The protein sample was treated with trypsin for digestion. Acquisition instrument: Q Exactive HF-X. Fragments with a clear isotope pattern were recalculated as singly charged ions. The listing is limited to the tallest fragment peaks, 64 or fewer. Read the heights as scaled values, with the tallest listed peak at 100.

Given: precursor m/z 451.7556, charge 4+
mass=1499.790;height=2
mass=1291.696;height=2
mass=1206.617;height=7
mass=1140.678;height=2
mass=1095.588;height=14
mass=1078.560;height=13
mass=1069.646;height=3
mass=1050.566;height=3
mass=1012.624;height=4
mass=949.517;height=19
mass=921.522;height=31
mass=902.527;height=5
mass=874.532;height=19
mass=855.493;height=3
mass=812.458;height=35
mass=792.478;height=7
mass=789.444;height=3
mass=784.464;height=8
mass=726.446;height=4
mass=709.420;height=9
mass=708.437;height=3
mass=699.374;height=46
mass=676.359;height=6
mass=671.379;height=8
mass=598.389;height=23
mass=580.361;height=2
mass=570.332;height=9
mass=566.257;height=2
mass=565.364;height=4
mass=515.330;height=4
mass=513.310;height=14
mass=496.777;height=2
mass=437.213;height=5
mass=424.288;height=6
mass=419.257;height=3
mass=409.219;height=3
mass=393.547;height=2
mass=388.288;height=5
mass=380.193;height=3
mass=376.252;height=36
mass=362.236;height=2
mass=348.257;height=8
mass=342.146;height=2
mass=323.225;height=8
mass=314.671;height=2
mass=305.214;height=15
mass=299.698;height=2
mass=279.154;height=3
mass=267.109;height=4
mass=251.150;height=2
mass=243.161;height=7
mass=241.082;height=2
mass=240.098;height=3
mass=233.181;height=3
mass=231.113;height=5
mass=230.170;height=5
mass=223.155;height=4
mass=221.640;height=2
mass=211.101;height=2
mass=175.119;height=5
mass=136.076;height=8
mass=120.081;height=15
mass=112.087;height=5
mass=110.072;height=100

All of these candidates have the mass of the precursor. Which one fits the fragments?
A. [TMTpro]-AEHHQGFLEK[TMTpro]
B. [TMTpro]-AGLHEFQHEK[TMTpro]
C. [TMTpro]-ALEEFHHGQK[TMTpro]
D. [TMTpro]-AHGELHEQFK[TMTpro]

Answer: D
b and y ions that find a matching peak: 3 for A, 4 for B, 2 for C and 14 for D.

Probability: 0.99
Matched peaks:
ion	m/z
H immonium	110.07
b4	699.37
b1	376.25
b5	812.46
a6	921.52
y2	598.39
b6	949.52
F immonium	120.08
whole tag	305.21
b2	513.31
b7	1078.56
b3	570.33
y3-NH3	709.42
a1	348.26
a5	784.46
a4	671.38
b8	1206.62
internal HGEL	437.21
y3	726.45
internal LH-CO	223.16
internal HE	267.11
internal ELH	380.19
y4	855.49
a7	1050.57
y3-H2O	708.44
internal LH	251.15
y5²⁺	496.78
y2²⁺	299.70
y8	1291.70